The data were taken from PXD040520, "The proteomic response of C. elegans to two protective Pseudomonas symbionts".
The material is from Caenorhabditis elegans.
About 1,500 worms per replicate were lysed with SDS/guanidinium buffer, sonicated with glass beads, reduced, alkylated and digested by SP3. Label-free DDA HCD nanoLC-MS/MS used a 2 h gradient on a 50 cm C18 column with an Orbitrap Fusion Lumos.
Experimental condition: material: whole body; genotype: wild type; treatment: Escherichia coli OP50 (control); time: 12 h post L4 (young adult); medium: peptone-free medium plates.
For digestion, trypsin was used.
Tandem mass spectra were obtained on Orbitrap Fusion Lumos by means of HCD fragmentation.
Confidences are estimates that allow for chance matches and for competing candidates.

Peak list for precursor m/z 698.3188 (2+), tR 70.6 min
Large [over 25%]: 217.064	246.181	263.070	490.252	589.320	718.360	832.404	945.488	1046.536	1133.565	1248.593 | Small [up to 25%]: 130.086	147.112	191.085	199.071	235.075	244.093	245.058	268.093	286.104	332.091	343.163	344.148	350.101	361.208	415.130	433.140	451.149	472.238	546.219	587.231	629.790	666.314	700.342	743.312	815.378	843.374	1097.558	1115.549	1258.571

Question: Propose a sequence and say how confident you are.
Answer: {"M[+15.9949]DSTLNEVEDVK": "near certain, 99%"}

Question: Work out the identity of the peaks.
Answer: y7 = 832.40 | b2 = 263.07 | y8 = 945.49 | y10 = 1133.57 | y9 = 1046.54 | y2 = 246.18 | y4 = 490.25 | y5 = 589.32 | y6 = 718.36 | y11 = 1248.59 | b2-CH4SO = 199.07 | y3 = 361.21 | b4-H2O = 433.14 | b3 = 350.10 | y1 = 147.11 | b3-CH4SO = 286.10 | y7-NH3 = 815.38 | y10-H2O = 1115.55 | NEV internal = 343.16 | NE internal = 244.09 | b3-H2O = 332.09 | a2 = 235.08 | VED internal = 344.15 | y4-H2O = 472.24 | b2-H2O = 245.06 | b4 = 451.15 | y1-NH3 = 130.09 | b5-H2O = 546.22

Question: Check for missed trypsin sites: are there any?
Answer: The peptide contains none.

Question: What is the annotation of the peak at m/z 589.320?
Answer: The identity of the m/z 589.320 peak is y5: the last 5 residues (VEDVK), charge 1+.

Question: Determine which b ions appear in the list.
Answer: b2, b3 and b4.